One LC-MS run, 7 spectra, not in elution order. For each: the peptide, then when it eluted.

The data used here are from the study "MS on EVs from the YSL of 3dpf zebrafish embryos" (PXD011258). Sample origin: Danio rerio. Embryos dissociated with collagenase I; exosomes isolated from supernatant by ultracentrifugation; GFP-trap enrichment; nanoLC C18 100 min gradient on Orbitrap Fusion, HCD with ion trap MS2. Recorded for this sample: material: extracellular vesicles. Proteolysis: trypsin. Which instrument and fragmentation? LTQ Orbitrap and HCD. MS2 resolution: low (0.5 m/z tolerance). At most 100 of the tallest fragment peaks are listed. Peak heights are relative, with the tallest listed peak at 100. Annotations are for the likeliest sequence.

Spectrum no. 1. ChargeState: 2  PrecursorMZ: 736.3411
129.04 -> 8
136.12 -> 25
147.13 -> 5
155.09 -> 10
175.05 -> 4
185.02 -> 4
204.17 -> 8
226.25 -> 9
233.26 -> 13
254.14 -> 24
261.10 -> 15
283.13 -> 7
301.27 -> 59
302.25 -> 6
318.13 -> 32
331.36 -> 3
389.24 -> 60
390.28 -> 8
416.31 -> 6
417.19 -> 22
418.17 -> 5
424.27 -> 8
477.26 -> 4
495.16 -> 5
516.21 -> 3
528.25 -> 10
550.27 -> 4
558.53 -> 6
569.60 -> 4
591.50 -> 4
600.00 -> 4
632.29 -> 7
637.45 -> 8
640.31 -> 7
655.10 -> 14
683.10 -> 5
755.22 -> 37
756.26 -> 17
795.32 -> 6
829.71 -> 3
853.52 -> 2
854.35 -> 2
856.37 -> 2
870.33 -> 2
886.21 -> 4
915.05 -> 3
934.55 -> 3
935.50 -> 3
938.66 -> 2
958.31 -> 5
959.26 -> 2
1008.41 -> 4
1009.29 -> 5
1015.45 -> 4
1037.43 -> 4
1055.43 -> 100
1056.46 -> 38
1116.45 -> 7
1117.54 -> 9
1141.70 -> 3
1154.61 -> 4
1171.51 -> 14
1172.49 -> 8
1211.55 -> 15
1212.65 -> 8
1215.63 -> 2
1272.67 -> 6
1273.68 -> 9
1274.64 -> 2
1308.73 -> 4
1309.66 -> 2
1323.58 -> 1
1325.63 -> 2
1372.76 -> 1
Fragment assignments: 129.04: y1-H2O | 147.13: y1 | 204.17: y2 | 233.26: a2 | 261.10: b2 | 283.13: y3-H2O | 301.27: y3 | 318.13: b3 | 389.24: a4 or y7-H2O++ | 416.31: y4 | 417.19: b4 | 418.17: b4 13C | 528.25: y5-NH3 or y9++ | 632.29: y6 | 655.10: y12++ | 795.32: y7 | 958.31: y8 | 959.26: y8 13C | 1037.43: y9-H2O | 1055.43: y9 | 1154.61: y10 | 1171.51: b10 | 1172.49: b10 13C | 1211.55: y11 | 1212.65: y11 13C | 1308.73: y12 | 1309.66: y12 13C | 1325.63: b12
Rank 1: YPGVPYYSEDPGK
Certainty: 0.99
Eluted at 61.7 min

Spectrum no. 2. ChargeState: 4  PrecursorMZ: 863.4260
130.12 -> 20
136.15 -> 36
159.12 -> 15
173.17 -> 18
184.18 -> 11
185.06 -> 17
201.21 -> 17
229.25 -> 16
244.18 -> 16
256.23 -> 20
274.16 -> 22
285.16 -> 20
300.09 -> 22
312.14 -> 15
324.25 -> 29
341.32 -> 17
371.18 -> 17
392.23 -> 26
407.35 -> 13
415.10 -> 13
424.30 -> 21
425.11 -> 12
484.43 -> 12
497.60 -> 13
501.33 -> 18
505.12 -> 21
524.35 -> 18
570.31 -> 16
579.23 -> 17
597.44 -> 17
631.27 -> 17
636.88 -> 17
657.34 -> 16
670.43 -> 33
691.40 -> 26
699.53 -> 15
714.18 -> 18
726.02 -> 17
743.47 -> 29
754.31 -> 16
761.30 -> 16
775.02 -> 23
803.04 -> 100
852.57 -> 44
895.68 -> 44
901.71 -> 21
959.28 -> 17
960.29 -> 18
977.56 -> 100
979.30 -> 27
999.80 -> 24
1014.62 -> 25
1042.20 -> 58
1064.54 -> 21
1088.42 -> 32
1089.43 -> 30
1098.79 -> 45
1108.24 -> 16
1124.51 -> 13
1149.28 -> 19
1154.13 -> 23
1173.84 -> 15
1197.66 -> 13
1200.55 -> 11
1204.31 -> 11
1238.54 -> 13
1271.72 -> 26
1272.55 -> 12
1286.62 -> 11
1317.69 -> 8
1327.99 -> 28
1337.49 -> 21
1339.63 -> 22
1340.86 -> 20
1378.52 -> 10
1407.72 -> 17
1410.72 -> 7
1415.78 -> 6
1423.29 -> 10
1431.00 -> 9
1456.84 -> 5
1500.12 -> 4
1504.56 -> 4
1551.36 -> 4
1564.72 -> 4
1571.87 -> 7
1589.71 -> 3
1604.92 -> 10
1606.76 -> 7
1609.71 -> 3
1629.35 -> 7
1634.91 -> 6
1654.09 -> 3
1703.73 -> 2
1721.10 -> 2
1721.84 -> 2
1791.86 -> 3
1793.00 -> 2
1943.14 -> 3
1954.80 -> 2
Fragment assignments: 130.12: y1-NH3 | 136.15: imm Y | 173.17: b2 | 256.23: b3-H2O | 274.16: b3 | 371.18: b4 | 392.23: y4 | 484.43: b5 | 505.12: y5 | 597.44: b6 | 670.43: a7 | 726.02: y13++ | 803.04: y15++ | 852.57: y16++ | 895.68: y17++ | 977.56: y18++ | 1098.79: y21++ | 1154.13: y22-H2O++ | 1200.55: y11 | 1327.99: y25++ | 1337.49: y12 | 1564.72: b30-H2O++ | 1589.71: y30++ | 1604.92: y15 | 1609.71: b31++ | 1703.73: y16
Rank 1: ATTPLITVLTDENGAYSVGPLHSDSQYDISASK
Certainty: 0.98
Eluted at 111.2 min

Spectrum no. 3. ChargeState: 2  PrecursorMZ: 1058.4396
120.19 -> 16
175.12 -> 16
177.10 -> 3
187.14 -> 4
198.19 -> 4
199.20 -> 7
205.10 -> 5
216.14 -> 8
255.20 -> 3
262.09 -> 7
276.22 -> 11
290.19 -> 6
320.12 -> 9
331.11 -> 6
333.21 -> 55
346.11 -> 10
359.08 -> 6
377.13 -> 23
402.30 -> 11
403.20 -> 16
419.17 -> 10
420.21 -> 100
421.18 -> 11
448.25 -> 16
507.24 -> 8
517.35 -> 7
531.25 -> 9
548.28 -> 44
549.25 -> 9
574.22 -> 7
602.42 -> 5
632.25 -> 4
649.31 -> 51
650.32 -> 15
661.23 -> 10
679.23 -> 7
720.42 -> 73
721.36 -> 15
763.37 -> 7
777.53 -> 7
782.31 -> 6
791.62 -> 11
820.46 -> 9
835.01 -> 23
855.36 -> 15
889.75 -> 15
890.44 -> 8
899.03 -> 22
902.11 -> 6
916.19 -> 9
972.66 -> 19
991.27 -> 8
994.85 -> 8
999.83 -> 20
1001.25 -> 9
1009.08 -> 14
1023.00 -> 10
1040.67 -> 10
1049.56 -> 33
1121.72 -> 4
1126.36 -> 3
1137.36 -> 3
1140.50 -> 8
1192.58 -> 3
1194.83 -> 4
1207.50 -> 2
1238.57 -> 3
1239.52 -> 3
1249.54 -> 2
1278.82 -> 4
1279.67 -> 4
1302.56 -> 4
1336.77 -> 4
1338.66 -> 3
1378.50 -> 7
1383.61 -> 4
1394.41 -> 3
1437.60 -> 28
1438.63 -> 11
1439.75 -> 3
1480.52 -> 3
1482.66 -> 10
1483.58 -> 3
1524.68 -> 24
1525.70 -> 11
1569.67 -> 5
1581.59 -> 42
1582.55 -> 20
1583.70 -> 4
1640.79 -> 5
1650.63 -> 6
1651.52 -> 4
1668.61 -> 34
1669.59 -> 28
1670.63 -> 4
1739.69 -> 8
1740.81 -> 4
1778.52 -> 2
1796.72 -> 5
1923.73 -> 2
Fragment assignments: 120.19: a1 | 175.12: y1 | 290.19: y2 | 320.12: b3 | 420.21: a4 | 448.25: b4 | 507.24: a5 | 517.35: b5-H2O | 649.31: y5 | 650.32: b6 | 720.42: y6 | 721.36: y6 13C | 763.37: b7 | 791.62: y13++ | 835.01: y14++ | 899.03: y15++ | 1049.56: precursor-H2O++ | 1581.59: y13 | 1582.55: y13 13C | 1650.63: y14-H2O | 1651.52: y14-H2O 13C | 1668.61: y14 | 1669.59: y14 13C | 1796.72: y15 | 1923.73: b17-H2O
Rank 1: M(+15.99)ATQSDLMELEMAM(+15.99)DPDR
Certainty: 0.85
Lower-ranked matches: M(+15.99)ATQSDLMELEMAMDP(+15.99)DR, probability 0.05; M(+15.99)ATQSDLM(+15.99)ELEMAMDPDR, probability 0.05
Same sequence; the site is what is uncertain.
Eluted at 68.0 min

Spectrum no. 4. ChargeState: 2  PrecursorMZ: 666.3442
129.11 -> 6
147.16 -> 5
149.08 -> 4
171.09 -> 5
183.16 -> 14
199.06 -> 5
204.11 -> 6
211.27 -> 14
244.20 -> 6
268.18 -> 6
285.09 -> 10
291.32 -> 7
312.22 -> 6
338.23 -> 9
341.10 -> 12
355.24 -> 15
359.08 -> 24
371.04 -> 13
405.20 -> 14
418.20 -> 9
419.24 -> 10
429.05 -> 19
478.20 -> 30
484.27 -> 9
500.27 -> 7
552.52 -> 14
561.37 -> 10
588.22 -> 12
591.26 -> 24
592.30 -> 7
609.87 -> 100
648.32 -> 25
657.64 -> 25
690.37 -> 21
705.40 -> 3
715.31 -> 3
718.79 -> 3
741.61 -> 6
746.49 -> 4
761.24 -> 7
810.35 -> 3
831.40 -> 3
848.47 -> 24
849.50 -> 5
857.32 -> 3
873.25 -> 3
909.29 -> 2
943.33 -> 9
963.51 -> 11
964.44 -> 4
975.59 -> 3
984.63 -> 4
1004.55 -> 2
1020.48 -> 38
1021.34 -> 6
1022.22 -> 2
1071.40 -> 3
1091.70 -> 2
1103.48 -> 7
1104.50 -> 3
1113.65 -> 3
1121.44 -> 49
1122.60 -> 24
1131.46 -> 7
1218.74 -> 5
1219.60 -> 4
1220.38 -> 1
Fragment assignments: 129.11: y1-H2O | 147.16: y1 | 183.16: a2 | 204.11: y2 | 211.27: b2 | 312.22: b3 | 405.20: y4 | 484.27: b5 | 561.37: y12++ | 591.26: y6 | 592.30: y6 13C | 609.87: y13++ | 657.64: precursor-H2O++ | 690.37: y7 | 810.35: b9-H2O | 831.40: y9-NH3 | 848.47: y9 | 849.50: y9 13C | 963.51: y10 | 964.44: y10 13C | 1020.48: y11 | 1021.34: y11 13C | 1103.48: y12-H2O | 1121.44: y12 | 1122.60: y12 13C | 1218.74: y13 | 1219.60: y13 13C
Rank 1: LPTGDSAVSVNSGK
Certainty: 0.99
Eluted at 37.1 min

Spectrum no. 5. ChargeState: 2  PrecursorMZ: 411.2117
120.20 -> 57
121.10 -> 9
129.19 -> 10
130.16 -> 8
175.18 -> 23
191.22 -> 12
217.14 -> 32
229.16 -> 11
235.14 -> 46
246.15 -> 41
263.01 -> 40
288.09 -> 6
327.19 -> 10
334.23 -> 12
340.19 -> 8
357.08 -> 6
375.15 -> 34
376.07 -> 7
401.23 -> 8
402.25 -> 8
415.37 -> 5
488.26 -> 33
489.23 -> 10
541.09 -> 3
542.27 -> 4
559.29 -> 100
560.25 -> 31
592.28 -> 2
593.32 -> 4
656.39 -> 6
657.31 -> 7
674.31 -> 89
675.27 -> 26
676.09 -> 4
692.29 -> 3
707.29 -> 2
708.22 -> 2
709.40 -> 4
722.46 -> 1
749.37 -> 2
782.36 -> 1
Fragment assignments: 175.18: y1 | 229.16: y2-NH3 | 235.14: a2 | 246.15: y2 | 263.01: b2 | 334.23: b3 | 357.08: y3-H2O | 375.15: y3 | 376.07: y3 13C | 402.25: precursor-H2O++ | 488.26: y4 | 489.23: y4 13C | 542.27: y5-NH3 | 559.29: y5 | 560.25: y5 13C | 656.39: y6-H2O | 657.31: y6-NH3 | 674.31: y6 | 675.27: y6 13C
Rank 1: FDALEAR
Certainty: 0.99
Eluted at 41.8 min

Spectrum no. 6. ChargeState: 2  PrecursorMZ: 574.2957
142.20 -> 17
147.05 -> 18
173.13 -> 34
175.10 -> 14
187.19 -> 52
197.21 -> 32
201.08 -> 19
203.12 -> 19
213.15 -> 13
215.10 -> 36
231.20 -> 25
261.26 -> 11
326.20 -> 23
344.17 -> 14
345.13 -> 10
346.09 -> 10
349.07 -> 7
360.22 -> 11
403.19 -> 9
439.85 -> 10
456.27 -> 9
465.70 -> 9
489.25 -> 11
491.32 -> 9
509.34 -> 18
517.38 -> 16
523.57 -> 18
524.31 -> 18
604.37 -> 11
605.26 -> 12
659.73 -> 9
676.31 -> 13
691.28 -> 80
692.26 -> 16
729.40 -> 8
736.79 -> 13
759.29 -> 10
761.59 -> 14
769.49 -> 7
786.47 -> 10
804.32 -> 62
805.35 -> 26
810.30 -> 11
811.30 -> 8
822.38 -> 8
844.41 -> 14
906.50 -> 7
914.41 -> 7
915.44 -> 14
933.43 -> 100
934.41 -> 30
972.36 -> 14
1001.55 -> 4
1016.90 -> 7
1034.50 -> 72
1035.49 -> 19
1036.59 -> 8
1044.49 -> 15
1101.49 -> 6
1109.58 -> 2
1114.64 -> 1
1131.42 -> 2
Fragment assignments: 147.05: y1 | 187.19: a2 | 197.21: b2-H2O | 215.10: b2 | 326.20: b3-H2O | 344.17: b3 | 346.09: y6++ | 360.22: y3 | 489.25: y4 | 604.37: y5 | 691.28: y6 | 692.26: y6 13C | 804.32: y7 | 805.35: y7 13C | 915.44: y8-H2O | 933.43: y8 | 934.41: y8 13C | 1001.55: b9 | 1034.50: y9 | 1035.49: y9 13C
Rank 1: ITELSDENVK
Certainty: 0.99
Eluted at 34.7 min

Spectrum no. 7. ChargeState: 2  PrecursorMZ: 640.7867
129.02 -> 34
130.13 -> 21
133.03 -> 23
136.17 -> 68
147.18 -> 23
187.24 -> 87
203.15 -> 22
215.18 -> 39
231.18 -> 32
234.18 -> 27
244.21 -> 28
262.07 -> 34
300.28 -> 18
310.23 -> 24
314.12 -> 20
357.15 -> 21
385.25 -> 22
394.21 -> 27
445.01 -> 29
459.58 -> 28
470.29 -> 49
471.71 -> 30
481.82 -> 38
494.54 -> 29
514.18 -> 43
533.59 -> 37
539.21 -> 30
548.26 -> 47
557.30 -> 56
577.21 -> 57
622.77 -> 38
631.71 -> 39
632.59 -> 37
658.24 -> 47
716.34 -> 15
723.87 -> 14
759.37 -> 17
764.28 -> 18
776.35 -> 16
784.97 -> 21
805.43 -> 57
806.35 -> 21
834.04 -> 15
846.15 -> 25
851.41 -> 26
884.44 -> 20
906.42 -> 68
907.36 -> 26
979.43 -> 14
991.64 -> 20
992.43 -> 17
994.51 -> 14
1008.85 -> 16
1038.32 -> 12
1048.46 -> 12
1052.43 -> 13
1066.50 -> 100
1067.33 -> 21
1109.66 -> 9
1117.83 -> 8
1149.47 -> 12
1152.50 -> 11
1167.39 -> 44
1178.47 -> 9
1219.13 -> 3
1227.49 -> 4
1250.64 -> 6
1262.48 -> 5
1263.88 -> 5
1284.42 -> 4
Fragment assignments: 136.17: imm Y | 147.18: y1 | 187.24: a2 | 215.18: b2 | 310.23: y2 | 357.15: b3-H2O | 470.29: y3 | 539.21: y4-H2O | 557.30: y4 | 631.71: precursor-H2O++ | 658.24: y5 | 805.43: y6 | 806.35: y6 13C | 906.42: y7 | 907.36: y7 13C | 1048.46: y8-H2O | 1066.50: y8 | 1067.33: y8 13C | 1149.47: y9-H2O | 1167.39: y9
Rank 1: ITC(+57.02)TFTSC(+57.02)YK
Certainty: 0.99
Eluted at 46.1 min